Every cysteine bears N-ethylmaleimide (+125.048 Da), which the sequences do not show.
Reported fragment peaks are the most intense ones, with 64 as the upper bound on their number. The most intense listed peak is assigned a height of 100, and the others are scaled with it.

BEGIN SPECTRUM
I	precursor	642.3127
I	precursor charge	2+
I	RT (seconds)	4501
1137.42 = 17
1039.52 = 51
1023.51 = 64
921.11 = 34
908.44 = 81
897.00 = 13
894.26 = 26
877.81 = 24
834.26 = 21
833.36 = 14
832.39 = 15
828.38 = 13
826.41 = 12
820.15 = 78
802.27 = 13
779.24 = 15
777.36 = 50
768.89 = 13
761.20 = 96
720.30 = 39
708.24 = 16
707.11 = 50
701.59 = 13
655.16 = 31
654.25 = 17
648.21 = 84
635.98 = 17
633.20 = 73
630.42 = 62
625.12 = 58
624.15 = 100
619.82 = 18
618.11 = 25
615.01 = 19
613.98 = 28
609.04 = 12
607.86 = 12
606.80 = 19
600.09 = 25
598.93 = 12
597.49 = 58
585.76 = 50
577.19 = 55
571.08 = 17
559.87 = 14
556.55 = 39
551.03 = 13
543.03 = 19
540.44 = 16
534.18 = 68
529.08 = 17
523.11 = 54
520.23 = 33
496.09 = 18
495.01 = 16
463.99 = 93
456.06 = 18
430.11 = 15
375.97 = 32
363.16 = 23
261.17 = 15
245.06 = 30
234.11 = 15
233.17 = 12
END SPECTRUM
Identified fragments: y2 +SK = 234.11, y3 +E = 363.16, y4 +T = 463.99, y5 +I = 577.19, y6 +A = 648.21, y7 +L = 761.20, y8 +F = 908.44, y9 +M = 1039.52, y9++ = 520.23, b2 +DE = 245.06, b3 +M = 375.97, b4 +F = 523.11, b5 +L = 635.98, b6 +A = 707.11, b7 +I = 820.15, b8 +T = 921.11, b10 +ES = 1137.42, b5-H2O = 618.11, b7-H2O = 802.27, a4 = 495.01, parent-H2O++ = 633.20, b6 iso1 = 708.24
Candidates, best first:
1) DEMFLAITESK	99%
PTMs: none; Chemical formula: C56H90N12O20S; Theoretical neutral mass: 1282.6115 Da; Precursor mass error: -0.5 ppm; Explained intensity: 47%; Cleavages seen: 9 of 10; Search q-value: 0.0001; Observed mass: 1282.611 Da

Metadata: Protease for the digest: trypsin. MS2 spectra: CID, acquired on Orbitrap Fusion Lumos. The fragment scans are low resolution (about ±0.5 m/z).